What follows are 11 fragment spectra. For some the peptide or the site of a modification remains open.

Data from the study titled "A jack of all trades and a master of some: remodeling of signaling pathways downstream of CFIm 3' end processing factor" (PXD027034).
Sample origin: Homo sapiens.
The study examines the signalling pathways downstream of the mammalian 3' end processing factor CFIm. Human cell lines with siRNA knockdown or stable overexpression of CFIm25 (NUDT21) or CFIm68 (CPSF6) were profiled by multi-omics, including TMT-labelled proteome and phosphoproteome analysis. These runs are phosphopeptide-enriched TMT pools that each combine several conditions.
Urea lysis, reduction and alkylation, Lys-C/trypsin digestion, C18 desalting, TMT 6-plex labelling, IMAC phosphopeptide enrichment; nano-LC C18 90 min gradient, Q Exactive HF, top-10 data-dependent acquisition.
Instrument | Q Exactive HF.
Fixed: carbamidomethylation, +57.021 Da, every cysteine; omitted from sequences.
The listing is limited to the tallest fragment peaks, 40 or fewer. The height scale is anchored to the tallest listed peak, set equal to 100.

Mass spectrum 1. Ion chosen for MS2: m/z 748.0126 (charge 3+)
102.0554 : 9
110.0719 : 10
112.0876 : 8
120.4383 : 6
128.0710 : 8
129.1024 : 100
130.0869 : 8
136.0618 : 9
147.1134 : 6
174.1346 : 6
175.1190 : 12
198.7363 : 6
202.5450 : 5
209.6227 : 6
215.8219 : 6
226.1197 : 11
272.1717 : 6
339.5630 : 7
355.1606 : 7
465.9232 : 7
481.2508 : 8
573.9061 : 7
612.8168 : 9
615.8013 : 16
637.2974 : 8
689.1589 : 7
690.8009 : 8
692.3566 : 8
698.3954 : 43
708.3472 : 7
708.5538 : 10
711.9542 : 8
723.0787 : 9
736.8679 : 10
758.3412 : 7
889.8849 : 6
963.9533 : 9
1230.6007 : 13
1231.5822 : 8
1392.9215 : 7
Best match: unidentified

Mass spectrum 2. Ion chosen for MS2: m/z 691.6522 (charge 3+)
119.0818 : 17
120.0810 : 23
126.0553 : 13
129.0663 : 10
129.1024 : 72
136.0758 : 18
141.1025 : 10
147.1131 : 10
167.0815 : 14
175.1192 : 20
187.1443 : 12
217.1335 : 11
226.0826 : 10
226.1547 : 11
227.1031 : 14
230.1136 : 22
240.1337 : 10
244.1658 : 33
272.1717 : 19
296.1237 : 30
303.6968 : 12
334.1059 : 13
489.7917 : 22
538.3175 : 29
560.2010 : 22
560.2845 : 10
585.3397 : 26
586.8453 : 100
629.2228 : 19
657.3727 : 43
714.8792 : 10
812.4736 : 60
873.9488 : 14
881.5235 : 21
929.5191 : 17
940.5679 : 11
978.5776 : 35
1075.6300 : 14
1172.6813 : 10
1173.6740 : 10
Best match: none found

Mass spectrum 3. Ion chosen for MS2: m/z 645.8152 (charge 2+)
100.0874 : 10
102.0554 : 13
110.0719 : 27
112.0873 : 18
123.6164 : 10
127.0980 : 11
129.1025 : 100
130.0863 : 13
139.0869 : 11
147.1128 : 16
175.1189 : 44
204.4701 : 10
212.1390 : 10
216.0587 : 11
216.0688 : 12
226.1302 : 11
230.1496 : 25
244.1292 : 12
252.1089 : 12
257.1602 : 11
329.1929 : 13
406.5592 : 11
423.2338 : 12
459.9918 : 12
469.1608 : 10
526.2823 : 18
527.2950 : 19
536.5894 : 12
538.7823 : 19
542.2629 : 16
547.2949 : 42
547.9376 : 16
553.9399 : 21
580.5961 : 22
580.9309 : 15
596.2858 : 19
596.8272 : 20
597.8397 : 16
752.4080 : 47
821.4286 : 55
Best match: not identified

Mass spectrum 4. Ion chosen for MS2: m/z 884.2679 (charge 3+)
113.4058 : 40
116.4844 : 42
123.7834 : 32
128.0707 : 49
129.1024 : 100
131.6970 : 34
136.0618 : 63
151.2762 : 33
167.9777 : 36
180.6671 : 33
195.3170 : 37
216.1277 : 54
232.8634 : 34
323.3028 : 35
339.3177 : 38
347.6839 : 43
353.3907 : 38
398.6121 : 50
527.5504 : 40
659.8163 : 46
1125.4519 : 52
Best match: unassigned

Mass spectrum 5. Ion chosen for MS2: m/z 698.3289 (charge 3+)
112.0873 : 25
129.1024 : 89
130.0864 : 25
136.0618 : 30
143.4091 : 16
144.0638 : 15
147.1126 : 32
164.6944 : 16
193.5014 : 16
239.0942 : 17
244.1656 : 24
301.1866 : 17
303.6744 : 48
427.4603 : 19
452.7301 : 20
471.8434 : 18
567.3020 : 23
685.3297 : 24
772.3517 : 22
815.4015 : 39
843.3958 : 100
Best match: no confident match

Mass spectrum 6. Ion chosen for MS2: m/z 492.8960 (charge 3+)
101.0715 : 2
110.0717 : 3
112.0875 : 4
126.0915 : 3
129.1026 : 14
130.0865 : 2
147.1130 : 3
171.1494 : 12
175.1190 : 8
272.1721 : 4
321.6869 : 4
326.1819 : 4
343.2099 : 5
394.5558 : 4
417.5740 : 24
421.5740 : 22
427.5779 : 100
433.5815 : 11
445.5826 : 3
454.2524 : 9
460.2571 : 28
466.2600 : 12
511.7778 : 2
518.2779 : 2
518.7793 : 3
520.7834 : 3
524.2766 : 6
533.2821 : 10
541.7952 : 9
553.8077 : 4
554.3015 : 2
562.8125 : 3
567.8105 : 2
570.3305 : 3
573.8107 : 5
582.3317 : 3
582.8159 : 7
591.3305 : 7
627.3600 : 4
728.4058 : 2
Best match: none found

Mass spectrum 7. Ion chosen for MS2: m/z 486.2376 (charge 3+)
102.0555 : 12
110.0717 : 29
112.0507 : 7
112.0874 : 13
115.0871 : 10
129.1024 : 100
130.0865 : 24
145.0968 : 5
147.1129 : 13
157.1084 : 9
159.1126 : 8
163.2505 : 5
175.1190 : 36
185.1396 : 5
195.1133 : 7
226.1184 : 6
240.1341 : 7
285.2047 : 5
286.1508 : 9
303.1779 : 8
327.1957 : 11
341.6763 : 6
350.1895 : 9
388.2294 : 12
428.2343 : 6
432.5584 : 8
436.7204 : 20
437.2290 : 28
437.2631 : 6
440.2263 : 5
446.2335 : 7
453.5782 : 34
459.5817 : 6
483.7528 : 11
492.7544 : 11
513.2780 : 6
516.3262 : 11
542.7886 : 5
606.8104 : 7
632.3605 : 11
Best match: no reliable match

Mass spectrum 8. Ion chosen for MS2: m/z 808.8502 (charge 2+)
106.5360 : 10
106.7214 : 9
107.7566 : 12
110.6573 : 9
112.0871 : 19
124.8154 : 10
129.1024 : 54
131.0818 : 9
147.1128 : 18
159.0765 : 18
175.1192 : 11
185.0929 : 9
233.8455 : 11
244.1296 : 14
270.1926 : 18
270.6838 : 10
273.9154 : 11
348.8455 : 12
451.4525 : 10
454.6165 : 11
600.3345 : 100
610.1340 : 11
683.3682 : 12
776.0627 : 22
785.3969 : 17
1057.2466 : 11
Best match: no confident match

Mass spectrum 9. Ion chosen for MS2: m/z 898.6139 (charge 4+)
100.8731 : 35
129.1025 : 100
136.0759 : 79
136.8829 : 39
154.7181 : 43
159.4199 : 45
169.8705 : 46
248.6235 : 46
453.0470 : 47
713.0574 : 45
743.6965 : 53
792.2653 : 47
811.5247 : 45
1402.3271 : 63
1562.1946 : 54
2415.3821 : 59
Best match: unassigned

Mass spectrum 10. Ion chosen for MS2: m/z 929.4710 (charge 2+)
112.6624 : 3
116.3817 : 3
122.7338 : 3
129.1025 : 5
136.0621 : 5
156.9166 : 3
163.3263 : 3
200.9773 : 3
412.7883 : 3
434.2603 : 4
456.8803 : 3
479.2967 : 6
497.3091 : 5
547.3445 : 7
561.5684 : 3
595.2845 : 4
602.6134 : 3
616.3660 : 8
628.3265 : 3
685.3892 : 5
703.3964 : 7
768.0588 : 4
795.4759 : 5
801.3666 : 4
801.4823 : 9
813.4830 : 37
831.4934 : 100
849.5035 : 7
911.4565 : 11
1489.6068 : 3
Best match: no peptide assigned

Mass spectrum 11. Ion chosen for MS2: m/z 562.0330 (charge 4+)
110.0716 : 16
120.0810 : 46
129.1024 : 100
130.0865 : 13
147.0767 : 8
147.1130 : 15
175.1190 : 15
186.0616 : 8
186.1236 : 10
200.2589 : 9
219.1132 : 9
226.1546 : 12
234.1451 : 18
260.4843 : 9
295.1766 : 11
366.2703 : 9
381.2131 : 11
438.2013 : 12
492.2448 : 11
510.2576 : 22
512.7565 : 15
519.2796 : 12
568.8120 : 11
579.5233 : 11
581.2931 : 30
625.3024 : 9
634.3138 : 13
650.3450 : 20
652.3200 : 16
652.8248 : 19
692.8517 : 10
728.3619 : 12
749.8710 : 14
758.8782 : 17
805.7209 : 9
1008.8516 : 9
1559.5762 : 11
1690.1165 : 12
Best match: no reliable match